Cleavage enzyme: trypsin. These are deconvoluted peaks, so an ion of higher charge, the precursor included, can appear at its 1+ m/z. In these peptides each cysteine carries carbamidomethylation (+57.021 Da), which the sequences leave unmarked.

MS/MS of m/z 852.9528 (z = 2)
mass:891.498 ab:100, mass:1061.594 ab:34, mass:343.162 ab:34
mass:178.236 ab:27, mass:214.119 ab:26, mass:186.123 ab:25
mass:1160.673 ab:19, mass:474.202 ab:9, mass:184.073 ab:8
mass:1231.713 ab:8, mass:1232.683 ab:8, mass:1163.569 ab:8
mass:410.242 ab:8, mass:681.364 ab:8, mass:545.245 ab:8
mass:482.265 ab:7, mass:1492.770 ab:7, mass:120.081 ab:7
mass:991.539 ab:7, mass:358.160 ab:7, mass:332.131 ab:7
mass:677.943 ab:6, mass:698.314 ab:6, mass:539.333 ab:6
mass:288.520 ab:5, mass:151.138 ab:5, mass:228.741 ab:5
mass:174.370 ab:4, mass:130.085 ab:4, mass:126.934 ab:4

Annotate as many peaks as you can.
120.08  F immonium
130.09  y1-NH3
186.12  a2
214.12  b2
332.13  internal EMA
343.16  b3
410.24  internal PLAQ
474.20  b4
482.27  y4
545.25  b5
681.36  y6
698.31  b7-NH3
891.50  y8
1061.59  y10
1160.67  y11
1231.71  y12

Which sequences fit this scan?
NVEMAVAVPLAQFTSK 99%

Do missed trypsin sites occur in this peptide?
No site was missed.

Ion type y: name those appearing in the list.
y4, y6, y8, y10, y11 and y12.

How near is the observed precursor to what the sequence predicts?
Calculation gives m/z 852.9531, hence an error of -0.3 ppm.

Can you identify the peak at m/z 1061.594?
mz=1061.594; ion=y10; description=the last 10 residues (AVPLAQFTSK), charge 1+